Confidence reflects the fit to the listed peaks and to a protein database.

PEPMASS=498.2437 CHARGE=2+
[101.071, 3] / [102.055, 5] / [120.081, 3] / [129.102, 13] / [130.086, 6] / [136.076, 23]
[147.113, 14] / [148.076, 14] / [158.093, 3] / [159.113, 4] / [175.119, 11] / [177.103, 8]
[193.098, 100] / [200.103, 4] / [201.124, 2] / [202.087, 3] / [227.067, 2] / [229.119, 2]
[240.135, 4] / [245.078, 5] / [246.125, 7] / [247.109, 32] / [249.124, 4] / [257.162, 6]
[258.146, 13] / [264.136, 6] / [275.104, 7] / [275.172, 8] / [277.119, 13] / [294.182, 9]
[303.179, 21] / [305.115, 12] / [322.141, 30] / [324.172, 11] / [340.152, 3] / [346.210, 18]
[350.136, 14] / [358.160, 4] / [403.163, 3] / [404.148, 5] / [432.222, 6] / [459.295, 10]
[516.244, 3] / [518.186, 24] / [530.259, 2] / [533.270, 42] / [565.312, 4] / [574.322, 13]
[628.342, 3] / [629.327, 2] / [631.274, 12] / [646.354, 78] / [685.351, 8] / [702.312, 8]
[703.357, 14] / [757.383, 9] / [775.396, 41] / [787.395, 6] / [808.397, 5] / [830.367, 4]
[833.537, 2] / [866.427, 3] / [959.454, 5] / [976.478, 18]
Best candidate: EGYITGNNK
Assignment confidence: high, 99%
Modified residues: none | Chemical formula: C42H66N12O16 | Calculated monoisotopic mass: 994.4720 Da | Precursor mass error: +0.9 ppm | Matched intensity: 31% | Cleavages seen: 4 of 8 | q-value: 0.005 | Protein match: Fibrous sheath-interacting protein 2-like (Fsip2l, A2AF73) | Protein positions: 121-129 | Precursor neutral mass: 994.473 Da
Peak labels: 102.055 is a1, 129.102 is y1-H2O, 130.086 is y1-NH3, 136.076 is Y immonium, 147.113 is y1, 322.141 is a3, 350.136 is b3, 432.222 is y4, 516.244 is y5-NH3, 533.270 is y5, 628.342 is y6-H2O, 629.327 is y6-NH3, 646.354 is y6

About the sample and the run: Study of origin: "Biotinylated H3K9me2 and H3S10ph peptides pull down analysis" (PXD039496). Sample organism: Mus musculus. Digestion enzyme: trypsin. Acquired on Orbitrap Fusion Lumos. Fragment m/z values are singly charged equivalents where a charge could be assigned, and as recorded otherwise.